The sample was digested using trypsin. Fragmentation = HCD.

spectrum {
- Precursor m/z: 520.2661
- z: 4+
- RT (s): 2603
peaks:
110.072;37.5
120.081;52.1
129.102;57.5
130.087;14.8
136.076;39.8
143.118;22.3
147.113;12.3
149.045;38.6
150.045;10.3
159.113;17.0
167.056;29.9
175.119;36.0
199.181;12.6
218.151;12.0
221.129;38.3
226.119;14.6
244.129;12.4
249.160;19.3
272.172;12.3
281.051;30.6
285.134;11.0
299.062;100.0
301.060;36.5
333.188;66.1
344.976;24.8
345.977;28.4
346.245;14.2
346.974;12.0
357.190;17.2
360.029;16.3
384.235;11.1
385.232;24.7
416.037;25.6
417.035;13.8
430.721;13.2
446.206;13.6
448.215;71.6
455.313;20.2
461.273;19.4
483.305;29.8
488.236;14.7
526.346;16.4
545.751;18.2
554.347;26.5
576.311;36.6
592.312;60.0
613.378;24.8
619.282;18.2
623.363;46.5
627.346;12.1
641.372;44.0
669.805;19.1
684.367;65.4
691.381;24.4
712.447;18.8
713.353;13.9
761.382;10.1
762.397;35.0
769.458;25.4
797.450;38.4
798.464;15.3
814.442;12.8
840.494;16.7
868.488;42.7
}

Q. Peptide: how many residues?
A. Its length is 19 residues.

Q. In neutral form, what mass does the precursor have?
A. 2077.035 Da, calculated as (m/z − 1.00728) × 4.

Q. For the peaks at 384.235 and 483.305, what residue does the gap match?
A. The interval measures 99.070 and matches valine (V), residue mass 99.068.

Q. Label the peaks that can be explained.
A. 110.072 H immonium; 120.081 b2-NH3^2; 175.119 y1; 333.188 y3; 357.190 y6^2; 384.235 b4; 430.721 y7^2; 448.215 y4; 483.305 b5; 488.236 y8^2; 526.346 a6; 545.751 y9^2; 554.347 b6; 576.311 y5; 613.378 a7; 619.282 y10^2; 623.363 b7-H2O; 641.372 b7; 669.805 y11^2

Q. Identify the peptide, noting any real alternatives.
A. VRGAVASVTFDDFHKN[Deamidated]SAR
Chance of being right: 99%
Other contenders: -